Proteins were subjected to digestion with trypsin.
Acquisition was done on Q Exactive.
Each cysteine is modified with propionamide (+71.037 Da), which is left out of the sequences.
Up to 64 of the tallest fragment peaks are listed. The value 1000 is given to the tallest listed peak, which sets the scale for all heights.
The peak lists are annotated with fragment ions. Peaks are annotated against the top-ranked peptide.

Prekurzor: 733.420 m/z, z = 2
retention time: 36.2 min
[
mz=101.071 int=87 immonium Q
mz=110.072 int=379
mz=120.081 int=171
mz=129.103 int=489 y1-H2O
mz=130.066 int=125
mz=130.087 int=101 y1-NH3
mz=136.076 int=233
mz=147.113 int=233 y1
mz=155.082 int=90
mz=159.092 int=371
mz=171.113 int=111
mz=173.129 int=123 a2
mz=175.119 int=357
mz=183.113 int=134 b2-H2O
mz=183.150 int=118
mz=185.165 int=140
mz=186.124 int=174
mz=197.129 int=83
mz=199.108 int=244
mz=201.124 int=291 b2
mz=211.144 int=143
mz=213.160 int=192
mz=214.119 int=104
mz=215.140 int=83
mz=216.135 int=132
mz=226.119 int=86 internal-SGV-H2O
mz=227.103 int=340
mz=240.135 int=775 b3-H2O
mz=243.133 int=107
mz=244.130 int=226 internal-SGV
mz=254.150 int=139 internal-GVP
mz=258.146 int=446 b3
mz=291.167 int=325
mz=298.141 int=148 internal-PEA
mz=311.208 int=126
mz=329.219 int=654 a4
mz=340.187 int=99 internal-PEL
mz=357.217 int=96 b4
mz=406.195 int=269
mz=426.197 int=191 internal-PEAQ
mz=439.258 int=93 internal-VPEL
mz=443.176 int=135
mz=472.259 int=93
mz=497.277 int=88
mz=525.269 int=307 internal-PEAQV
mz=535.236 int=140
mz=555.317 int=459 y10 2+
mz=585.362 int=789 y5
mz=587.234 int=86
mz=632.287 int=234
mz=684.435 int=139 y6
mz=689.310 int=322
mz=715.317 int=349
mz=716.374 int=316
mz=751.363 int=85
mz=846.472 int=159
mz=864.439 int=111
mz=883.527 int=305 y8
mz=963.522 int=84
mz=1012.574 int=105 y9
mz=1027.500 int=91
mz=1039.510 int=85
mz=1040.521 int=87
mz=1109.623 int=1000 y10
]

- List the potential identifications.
  * LSGVPEAQVPELVK (99%)

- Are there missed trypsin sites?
  No site was missed.